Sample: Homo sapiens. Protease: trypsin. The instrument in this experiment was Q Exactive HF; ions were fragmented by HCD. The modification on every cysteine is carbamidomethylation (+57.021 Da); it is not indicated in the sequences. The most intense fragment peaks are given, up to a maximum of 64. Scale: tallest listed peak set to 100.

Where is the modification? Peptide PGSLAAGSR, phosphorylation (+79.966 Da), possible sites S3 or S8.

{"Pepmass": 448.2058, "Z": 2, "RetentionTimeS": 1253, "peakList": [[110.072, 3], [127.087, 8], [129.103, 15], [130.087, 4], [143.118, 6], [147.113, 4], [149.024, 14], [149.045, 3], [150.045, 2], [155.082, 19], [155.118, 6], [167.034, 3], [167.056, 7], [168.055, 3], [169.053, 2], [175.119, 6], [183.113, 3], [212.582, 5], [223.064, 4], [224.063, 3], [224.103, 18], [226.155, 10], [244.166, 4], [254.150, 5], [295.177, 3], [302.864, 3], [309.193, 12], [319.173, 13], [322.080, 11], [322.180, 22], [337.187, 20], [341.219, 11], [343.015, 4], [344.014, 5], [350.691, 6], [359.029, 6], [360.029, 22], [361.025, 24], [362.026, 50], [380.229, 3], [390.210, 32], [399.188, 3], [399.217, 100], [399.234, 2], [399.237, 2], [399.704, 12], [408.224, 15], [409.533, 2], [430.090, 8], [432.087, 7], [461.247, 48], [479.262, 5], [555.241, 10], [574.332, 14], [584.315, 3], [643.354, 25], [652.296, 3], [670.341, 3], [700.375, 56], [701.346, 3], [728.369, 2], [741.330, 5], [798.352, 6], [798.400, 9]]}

Localization to S3 is in line with y4 at 390.210, y5 at 461.247 and y6 at 574.332; localization to S8 is not. With the modification at S3, the peptide reads PGS[+79.9663]LAAGSR.

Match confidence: 99%
Fragment ions:
- y1, 175.119
- y3, 319.173
- y4, 390.210
- y5, 461.247
- y6, 574.332
- y7, 741.330
- y8, 798.352
- b2, 155.082
- b3, 322.080
- y7-H3PO4, 643.354
- y7-H3PO4++, 322.180
- y8-H3PO4, 700.375
- y8-H3PO4++, 350.691
- b3-H3PO4, 224.103
- b4-H3PO4, 337.187
- b5-H3PO4, 408.224
- b6-H3PO4, 479.262
- a2, 127.087
- p-H3PO4++, 399.217